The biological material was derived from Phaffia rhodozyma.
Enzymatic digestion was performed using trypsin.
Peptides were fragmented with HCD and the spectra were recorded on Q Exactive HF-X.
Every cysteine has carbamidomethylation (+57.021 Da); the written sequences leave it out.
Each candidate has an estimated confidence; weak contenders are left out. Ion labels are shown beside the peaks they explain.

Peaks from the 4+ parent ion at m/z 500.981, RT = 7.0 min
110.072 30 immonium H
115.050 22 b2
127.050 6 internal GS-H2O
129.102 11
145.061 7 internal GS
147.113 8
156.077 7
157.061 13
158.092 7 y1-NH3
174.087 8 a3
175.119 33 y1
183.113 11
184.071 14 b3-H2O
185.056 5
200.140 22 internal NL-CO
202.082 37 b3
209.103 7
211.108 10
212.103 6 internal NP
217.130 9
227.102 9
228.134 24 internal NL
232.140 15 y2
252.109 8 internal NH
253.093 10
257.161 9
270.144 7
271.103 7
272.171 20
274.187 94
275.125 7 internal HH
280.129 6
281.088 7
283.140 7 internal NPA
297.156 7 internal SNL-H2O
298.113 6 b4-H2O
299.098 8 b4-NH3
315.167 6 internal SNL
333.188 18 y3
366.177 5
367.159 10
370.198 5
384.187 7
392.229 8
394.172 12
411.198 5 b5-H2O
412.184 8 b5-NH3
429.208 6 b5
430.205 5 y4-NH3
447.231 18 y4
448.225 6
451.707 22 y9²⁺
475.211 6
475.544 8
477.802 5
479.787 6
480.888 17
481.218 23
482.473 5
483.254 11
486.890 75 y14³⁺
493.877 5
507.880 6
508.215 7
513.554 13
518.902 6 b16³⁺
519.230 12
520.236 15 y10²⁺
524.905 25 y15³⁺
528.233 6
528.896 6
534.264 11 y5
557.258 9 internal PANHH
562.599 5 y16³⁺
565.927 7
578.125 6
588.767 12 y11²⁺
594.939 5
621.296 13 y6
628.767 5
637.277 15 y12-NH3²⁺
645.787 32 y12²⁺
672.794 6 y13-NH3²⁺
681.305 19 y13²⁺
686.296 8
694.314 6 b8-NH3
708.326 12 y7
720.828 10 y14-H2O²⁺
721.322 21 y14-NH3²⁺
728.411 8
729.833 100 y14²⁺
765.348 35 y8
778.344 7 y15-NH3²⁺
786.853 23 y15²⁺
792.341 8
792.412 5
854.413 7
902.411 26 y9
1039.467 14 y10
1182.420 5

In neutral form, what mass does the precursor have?
That works out to 1999.895 Da: (m/z − 1.00728) × 4.

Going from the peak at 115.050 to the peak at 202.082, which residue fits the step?
The separation is 87.032, consistent with serine (S) at residue mass 87.032.

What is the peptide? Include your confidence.
- GGSNLNPANHHHGSSSNTGR - firm, 99%